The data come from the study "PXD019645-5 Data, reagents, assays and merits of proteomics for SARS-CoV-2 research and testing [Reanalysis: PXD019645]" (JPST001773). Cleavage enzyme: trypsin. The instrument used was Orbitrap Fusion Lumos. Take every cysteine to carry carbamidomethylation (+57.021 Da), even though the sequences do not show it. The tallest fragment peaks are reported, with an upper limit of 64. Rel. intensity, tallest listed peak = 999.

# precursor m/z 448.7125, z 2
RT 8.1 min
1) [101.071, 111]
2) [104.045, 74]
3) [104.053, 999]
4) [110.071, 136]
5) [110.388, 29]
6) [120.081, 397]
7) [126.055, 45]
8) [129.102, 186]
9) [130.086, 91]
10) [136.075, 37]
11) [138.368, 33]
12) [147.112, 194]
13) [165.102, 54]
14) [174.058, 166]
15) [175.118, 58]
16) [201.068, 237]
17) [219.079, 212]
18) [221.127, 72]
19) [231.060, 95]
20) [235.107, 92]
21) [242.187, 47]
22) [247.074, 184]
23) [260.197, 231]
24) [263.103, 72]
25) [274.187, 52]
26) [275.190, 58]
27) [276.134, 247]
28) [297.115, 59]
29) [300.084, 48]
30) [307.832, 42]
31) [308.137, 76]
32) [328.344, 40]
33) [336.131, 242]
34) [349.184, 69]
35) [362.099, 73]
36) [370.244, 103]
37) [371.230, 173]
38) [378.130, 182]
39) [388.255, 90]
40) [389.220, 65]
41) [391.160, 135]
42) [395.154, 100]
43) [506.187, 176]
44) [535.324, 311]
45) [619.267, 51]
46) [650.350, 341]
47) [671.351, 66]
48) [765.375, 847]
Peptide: MDDFQLK
Match probability: 0.99
Monoisotopic mass: 895.4110 Da
Precursor error: -0.6 ppm
Bonds covered: 6 of 6
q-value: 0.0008
Order not fixed by the main ion series: none
Annotation: 147.11 is y(1); 260.20 is y(2); 388.26 is y(3); 535.32 is y(4); 650.35 is y(5); 765.38 is y(6); 247.07 is b(2); 362.10 is b(3); 129.10 is y(1)-H2O; 130.09 is y(1)-NH3; 242.19 is y(2)-H2O; 370.24 is y(3)-H2O; 371.23 is y(3)-NH3; 219.08 is a(2); 231.06 is int DD; 235.11 is int DF-CO; 263.10 is int DF; 276.13 is int FQ; 378.13 is int DDF; 389.22 is int FQL; 391.16 is int DFQ; 506.19 is int DDFQ; 101.07 is immonium Q; 104.05 is immonium M; 120.08 is immonium F